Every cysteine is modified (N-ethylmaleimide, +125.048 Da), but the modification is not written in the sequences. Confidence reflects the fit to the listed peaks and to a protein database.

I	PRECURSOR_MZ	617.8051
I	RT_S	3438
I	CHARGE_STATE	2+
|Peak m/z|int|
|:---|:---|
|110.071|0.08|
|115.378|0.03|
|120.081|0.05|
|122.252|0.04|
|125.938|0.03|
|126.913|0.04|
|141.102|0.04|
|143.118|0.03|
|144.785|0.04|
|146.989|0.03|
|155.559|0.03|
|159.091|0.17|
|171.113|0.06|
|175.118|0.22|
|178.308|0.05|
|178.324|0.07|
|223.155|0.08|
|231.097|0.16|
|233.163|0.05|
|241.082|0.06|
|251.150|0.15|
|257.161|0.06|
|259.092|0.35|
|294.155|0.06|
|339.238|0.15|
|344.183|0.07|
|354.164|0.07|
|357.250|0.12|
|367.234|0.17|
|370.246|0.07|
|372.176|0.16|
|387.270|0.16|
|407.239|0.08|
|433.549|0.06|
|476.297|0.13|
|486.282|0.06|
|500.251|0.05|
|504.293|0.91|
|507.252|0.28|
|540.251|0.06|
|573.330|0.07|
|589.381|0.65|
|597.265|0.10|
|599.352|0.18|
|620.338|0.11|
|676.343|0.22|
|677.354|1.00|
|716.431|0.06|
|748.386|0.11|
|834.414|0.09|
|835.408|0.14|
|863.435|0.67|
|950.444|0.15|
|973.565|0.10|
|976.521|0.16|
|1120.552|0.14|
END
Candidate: EELWGLSGTSR
Conf.: confident, 99%
Mods: none | Calculated monoisotopic mass: 1233.5990 Da | Error: -2.7 ppm | Matched intensity: 43% | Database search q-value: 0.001 | Measured neutral mass: 1233.596 Da
Peak identities:
ion	m/z
int GL-CO	143.12
immonium W	159.09
int GL	171.11
y1	175.12
a2	231.10
b2-H2O	241.08
b2	259.09
a3	344.18
b3-H2O	354.16
b3	372.18
y5	507.25
b5-H2O	597.27
y6	620.34
y7	677.35
y8	863.44
y9	976.52

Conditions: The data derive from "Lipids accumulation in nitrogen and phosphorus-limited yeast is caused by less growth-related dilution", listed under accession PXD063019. The study's record names Yarrowia lipolytica and Rhodotorula toruloides. Sample conditions: strain: IFO0880; material: cells; method: label-free data-dependent acquisition, Orbitrap Fusion Lumos. The enzyme used for digestion was trypsin. MS/MS fragmentation: HCD.